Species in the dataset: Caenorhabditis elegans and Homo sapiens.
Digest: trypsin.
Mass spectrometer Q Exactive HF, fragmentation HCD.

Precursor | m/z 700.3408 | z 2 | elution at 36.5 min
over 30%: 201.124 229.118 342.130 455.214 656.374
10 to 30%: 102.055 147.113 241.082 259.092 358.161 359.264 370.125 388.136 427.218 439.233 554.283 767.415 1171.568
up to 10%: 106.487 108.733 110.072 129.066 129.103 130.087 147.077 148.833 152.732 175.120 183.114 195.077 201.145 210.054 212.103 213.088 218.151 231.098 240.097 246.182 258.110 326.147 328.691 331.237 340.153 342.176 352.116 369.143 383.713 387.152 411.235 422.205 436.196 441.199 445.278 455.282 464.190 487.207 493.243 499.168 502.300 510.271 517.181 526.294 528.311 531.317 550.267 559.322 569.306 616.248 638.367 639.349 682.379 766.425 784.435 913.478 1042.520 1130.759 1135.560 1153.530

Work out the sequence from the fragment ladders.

The precursor has m/z 700.3408 and charge 2+, which gives a neutral mass of 1398.667 Da.

y series | from C-terminus | start H2O + H+ (19.018):
y1 147.113: +128.095 = K
y2 218.151: +71.038 = A
y3 331.237: +113.086 = L/I
y4 445.278: +114.041 = N
y5 502.300: +57.022 = G
y6 559.322: +57.022 = G
y7 656.374: +97.052 = P
y8 784.435: +128.061 = Q
y9 913.478: +129.043 = E
y10 1042.520: +129.042 = E
y11 1171.568: +129.048 = E
Subtract the last y ion from the whole peptide (MH+): 228.11 = tentatively D + L/I, or E + V, or M + P, order unknown

b ions: N-terminus first, starting mass one proton (1.007):
b2 229.118: +228.111 = tentatively D + L/I, or E + V, or M + P, order unknown
b3 358.161: +129.043 = E
b4 487.207: +129.046 = E
b5 616.248: +129.041 = E

Partial sequence: [gap 228.111]EEEQPGGNLAK. L = Leu or Ile.

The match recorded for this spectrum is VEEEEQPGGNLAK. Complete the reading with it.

- VE: calculated 228.111, observed 228.111
Its calculated mass is 1398.663 Da, and the precursor gives 1398.667.

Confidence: confident, 99%
Annotation:
102.055 → immonium E
129.103 → y1-H2O
130.087 → y1-NH3
147.113 → y1
201.124 → a2
212.103 → internal-PGG
218.151 → y2
229.118 → b2
231.098 → internal-EE-CO
240.097 → internal-EQ-H2O
241.082 → internal-EE-H2O
258.110 → internal-EQ
259.092 → internal-EE
326.147 → internal-PGGN
328.691 → y7(2+)
331.237 → y3
340.153 → b3-H2O
342.176 → internal-GGNL
358.161 → b3
369.143 → internal-EEQ-H2O
370.125 → internal-EEE-H2O
387.152 → internal-EEQ
388.136 → internal-EEE
439.233 → internal-PGGNL
445.278 → y4
487.207 → b4
502.300 → y5
510.271 → internal-PGGNLA
517.181 → internal-EEEE
559.322 → y6
616.248 → b5
639.349 → y7-NH3
656.374 → y7
767.415 → y8-NH3
784.435 → y8
913.478 → y9
1042.520 → y10
1171.568 → y11